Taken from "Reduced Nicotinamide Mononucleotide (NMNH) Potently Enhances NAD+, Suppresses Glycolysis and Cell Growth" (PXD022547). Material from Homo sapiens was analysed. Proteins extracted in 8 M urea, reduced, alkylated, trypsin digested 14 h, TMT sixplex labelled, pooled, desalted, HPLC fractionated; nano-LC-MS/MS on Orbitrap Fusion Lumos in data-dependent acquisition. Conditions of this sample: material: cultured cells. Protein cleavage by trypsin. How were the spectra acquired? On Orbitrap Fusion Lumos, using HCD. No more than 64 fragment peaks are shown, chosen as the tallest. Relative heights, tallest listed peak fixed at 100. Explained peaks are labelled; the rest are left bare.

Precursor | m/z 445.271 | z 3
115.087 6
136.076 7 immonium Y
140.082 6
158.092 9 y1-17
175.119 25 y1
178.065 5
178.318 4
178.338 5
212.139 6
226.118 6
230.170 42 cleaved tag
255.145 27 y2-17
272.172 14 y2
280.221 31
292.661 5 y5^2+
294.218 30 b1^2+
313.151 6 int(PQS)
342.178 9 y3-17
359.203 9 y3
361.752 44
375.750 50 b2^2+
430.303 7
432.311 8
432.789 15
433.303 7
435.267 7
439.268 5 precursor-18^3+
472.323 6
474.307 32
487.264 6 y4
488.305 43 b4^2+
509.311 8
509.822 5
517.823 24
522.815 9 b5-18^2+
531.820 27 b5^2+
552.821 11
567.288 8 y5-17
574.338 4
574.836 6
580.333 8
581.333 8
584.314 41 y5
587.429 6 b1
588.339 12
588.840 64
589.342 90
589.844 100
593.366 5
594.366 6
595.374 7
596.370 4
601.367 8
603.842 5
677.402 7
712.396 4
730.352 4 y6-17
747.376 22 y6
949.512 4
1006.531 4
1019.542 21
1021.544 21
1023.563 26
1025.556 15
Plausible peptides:
- (+229.16)-K(+229.16)YPQSPR	99%
Modifications: a TMT 6/10/11-plex tag on the N-terminus and a TMT 6/10/11-plex tag on K1
Calculated monoisotopic mass: 1332.7920 Da
Backbone bonds with an ion: 6 of 6
Species: Homo sapiens
Order not fixed by the main ion series: none